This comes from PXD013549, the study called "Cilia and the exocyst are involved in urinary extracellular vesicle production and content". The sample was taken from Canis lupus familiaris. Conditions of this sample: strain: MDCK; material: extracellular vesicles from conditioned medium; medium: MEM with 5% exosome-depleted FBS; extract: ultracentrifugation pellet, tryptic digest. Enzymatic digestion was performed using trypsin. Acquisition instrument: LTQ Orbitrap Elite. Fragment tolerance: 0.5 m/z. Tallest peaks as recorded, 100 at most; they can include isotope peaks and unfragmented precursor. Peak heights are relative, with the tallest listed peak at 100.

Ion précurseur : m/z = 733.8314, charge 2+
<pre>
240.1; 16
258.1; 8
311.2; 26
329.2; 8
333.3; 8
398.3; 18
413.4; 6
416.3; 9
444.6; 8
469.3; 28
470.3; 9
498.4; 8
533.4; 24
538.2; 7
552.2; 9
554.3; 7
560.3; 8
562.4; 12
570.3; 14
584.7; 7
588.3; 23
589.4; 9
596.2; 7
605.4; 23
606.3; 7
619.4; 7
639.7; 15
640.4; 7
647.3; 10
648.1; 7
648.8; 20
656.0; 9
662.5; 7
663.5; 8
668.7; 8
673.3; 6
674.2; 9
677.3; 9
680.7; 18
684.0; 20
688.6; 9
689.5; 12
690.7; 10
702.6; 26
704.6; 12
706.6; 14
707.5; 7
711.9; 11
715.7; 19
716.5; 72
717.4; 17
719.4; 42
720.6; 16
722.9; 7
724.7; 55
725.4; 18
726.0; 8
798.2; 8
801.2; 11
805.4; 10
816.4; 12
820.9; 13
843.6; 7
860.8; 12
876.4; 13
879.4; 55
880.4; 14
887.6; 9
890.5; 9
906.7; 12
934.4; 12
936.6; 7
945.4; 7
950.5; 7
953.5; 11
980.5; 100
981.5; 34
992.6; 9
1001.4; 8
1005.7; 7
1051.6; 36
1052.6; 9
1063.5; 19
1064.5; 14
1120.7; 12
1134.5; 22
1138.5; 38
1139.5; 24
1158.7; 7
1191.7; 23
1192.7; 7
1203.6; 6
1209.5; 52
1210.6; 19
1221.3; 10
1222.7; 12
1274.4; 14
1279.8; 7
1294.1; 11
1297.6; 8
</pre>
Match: [+57.0215]-ISASATC[+57.0215]GEEASAR - fair
Neutral mass: 1465.648 Da
Matched peaks: b2-H2O (240.1); b2 (258.1); b3-H2O (311.2); b3 (329.2); y3 (333.3); b4-H2O (398.3); b4 (416.3); b5-H2O (469.3); b5-H2O iso1 (470.3); y5 (533.4); a6 (560.3); b6 (588.3); b6 iso1 (589.4); y12++ (605.4); y13++ (648.8); y6 (662.5); y7 (719.4); y7 iso1 (720.6); parent-H2O++ (724.7); b8 (805.4); y8 (879.4); y8 iso1 (880.4); b9 (934.4); y9 (980.5); y9 iso1 (981.5); y10 (1051.6); y10 iso1 (1052.6); b10 (1063.5); b10 iso1 (1064.5); b11 (1134.5); y11 (1138.5); y11 iso1 (1139.5); b12-H2O (1203.6); y12 (1209.5); y12 iso1 (1210.6)